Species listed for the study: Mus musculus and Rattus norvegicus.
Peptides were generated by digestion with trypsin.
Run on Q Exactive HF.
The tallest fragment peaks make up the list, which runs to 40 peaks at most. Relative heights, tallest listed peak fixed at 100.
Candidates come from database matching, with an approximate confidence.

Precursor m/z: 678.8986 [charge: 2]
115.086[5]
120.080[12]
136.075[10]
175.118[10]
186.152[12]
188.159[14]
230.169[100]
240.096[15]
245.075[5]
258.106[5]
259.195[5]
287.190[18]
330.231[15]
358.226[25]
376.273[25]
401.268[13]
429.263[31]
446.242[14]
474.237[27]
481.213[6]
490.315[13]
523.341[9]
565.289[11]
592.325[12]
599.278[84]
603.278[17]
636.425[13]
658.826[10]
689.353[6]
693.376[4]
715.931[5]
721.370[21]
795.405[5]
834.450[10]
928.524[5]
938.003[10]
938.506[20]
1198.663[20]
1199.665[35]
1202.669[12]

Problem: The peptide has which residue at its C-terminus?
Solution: Lysine (K).

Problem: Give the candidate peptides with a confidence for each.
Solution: [+229.1629]-GAAYEIFK[+229.1629]
Posterior probability: 0.99

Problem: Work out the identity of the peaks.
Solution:
- cleaved tag, 230.169
- b3, 429.263
- b2, 358.226
- y1, 376.273
- b5, 721.370
- b1, 287.190
- a2, 330.231
- y3, 636.425
- a3, 401.268
- Imm-F, 120.080
- b4, 592.325
- b6, 834.450
- Imm-Y, 136.075
- y2, 523.341
- y5, 928.524
- a1, 259.195
- a5, 693.376

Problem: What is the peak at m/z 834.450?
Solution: The ion b6 gives the peak at m/z 834.450; it corresponds to the first 6 residues (GAAYEI), charge 1+.

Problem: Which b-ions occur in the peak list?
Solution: b1, b2, b3, b4, b5 and b6.

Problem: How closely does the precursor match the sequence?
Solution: theoretical_mz=678.9000; error=-2.1 ppm.

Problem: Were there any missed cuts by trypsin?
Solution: The peptide contains none.